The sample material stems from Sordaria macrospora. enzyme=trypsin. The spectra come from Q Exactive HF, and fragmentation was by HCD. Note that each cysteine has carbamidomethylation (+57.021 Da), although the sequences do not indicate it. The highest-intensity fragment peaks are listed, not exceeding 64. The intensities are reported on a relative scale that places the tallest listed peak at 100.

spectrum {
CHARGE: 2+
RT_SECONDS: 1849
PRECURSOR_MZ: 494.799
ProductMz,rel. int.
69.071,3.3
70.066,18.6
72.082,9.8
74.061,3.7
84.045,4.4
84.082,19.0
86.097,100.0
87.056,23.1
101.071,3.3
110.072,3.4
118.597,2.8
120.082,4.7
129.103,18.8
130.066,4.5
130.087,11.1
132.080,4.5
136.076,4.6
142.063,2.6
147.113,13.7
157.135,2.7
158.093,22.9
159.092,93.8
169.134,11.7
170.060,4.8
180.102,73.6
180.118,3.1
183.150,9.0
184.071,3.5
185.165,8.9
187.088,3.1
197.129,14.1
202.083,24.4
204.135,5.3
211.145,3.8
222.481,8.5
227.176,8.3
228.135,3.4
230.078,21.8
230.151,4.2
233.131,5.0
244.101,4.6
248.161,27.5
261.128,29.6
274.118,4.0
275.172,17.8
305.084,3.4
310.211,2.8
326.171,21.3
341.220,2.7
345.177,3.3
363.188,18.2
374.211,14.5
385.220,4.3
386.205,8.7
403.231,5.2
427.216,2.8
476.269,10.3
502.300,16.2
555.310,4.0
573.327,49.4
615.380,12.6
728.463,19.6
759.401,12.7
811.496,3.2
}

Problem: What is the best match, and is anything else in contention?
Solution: IM[Oxidation]LLVQAGK
Reliability: 99%

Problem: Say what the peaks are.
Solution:
ion	m/z
y1	147.113
y2	204.135
y3	275.172
y4	403.231
y5	502.300
y6	615.380
y7	728.463
b2	261.128
b3	374.211
y1-18	129.103
y1-17	130.087
y4-18	385.220
y4-17	386.205
b2-64	197.129
b3-64	310.211
a2	233.131
LVQ internal	341.220
V immonium	72.082
Q-17 immonium	84.045
K-17 immonium	84.082
L/I immonium	86.097
Q immonium	101.071

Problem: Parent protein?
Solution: 6-phosphogluconate dehydrogenase, decarboxylating (SMACR_02832, A0A8S9A005), residues 73 to 81.

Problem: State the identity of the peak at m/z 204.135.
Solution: m/z 204.135 represents y2, namely the last 2 residues (GK), charge 1+.

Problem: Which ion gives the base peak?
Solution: You are looking at L/I immonium at m/z 86.097, which corresponds to the immonium ion of leucine or isoleucine.

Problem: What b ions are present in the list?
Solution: b2 and b3.